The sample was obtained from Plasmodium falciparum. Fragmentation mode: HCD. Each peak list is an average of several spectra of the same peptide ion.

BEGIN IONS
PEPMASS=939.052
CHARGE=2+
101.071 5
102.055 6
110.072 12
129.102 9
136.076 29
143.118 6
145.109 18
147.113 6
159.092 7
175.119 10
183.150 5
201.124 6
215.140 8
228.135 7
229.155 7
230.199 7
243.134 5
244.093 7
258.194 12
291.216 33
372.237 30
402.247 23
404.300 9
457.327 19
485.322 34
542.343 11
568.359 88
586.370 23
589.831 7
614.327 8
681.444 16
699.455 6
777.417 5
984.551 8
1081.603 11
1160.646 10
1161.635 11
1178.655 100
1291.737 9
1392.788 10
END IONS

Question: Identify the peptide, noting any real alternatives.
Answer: (itraq4)-INITIPPGLSLPDINR
Reliability: 99%

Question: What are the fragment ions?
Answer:
y1	175.119
y3	402.247
y5	614.327
y9	984.551
y10	1081.603
y11	1178.655
y11 2+	589.831
y12	1291.737
y13	1392.788
b1	258.194
b2	372.237
b3	485.322
b4	586.370
b5	699.455
y11-H2O	1160.646
y11-NH3	1161.635
b4-H2O	568.359
b5-H2O	681.444
a1	230.199
a3	457.327
int LS	201.124
int IT	215.140
int NI	228.135
cleaved tag	145.109

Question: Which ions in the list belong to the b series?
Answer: b1, b2, b3, b4 and b5.

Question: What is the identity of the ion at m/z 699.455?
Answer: The ion at m/z 699.455 is b5, corresponding to the first 5 residues (INITI), charge 1+.